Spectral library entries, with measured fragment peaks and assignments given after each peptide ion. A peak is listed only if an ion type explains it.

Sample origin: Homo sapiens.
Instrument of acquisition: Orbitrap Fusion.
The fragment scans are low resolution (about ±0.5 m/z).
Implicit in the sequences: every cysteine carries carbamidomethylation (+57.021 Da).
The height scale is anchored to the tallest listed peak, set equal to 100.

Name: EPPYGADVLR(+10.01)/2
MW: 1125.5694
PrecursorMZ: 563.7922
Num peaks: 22
136.08 16 imm Y
167.07 6 y1-H2O
185.13 22 y1
199.08 17 a2
209.06 32 b2-H2O
227.11 6 b2
298.19 8 y2
306.14 7 b3-H2O
397.29 21 y3
499.22 11 y9++
512.34 10 y4
544.26 24 b5
545.24 7 b5 M+1
583.30 9 y5
640.40 48 y6
641.39 19 y6 M+1
730.38 16 b7
803.42 34 y7
804.40 17 y7 M+1
882.47 5 y8-H2O
900.43 100 y8
901.39 40 y8 M+1
Confidence in the match: 99%

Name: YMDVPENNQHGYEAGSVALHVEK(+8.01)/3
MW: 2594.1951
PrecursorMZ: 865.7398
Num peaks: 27
267.13 46 a2
295.10 21 b2
383.24 8 y3
410.16 70 b3
411.12 19 b3 M+1
481.23 14 a4
509.23 6 b4
520.35 18 y4
583.26 8 y16+++
633.38 8 y5
696.51 7 y19+++
704.38 11 y6
853.16 12 b15++
947.54 6 y9
995.60 6 y18++
1018.56 9 y10
1035.19 25 y19-H2O++
1044.13 100 y19++
1063.49 6 a9
1093.77 9 y20++
1147.57 7 y11
1151.17 15 y21++
1216.73 6 y22++
1367.61 14 y13
1368.58 12 y13 M+1
1504.67 12 y14
1505.62 6 y14 M+1
Confidence in the match: 99%